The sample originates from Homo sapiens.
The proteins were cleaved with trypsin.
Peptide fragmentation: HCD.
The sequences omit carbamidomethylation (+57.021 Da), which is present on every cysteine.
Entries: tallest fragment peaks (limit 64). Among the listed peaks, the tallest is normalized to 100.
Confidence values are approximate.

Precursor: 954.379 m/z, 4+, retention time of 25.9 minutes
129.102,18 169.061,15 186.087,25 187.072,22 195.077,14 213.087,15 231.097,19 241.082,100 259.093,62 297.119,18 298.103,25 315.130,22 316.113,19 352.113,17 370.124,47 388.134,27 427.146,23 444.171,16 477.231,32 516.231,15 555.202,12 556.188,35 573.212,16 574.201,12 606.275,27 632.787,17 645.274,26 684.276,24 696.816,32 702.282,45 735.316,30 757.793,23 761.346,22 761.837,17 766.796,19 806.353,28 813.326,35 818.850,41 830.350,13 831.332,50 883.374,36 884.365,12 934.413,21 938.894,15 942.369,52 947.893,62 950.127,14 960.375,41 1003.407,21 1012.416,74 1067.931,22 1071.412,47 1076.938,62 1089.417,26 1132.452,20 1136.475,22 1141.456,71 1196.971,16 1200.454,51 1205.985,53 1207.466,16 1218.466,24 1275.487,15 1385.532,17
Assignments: 129.10 [y1-H2O], 169.06 [int(EG-H2O)], 186.09 [int(GQ)], 187.07 [int(EG)], 231.10 [a2], 241.08 [b2-H2O], 259.09 [b2], 297.12 [int(EGQ-H2O)], 298.10 [int(EEG-H2O)], 315.13 [int(EGQ)], 316.11 [int(EEG)], 370.12 [b3-H2O], 388.13 [b3], 427.15 [b4-H2O], 444.17 [int(EEGQ)], 477.23 [y5], 516.23 [int(EKEE)], 556.19 [b5-H2O], 574.20 [b5], 606.28 [y6], 632.79 [y12++], 696.82 [y14++], 735.32 [y7], 757.79 [b13-H2O++], 766.80 [b13++], 806.35 [y8], 813.33 [b7-H2O], 818.85 [y16++], 831.33 [b7], 883.37 [y17++], 934.41 [y9], 938.89 [y18-H2O++], 942.37 [b8-H2O], 947.89 [y18++], 960.38 [b8], 1003.41 [y19-H2O++], 1012.42 [y19++], 1067.93 [y20-H2O++], 1071.41 [b9-H2O], 1076.94 [y20++], 1089.42 [b9], 1132.45 [y21-H2O++], 1136.48 [y11], 1141.46 [y21++], 1196.97 [y22-H2O++], 1200.45 [b10-H2O], 1205.99 [y22++], 1218.47 [b10], 1275.49 [b11], 1385.53 [b12-H2O]
Likeliest peptide: EEEGEKEEEEGQEEEEEEDEGAKSDQAEEGGSEK selected as M+1, probability 0.90
Theoretical neutral mass: 3812.4788 Da | Bonds covered: 23 of 33 | Species: Homo sapiens | Observed mass: 3813.487 Da (M+1 peak) | Order not shown by the fragments: G4-E5, K6-E7, D19-E20, G21-A22, S24-D25, G30-K34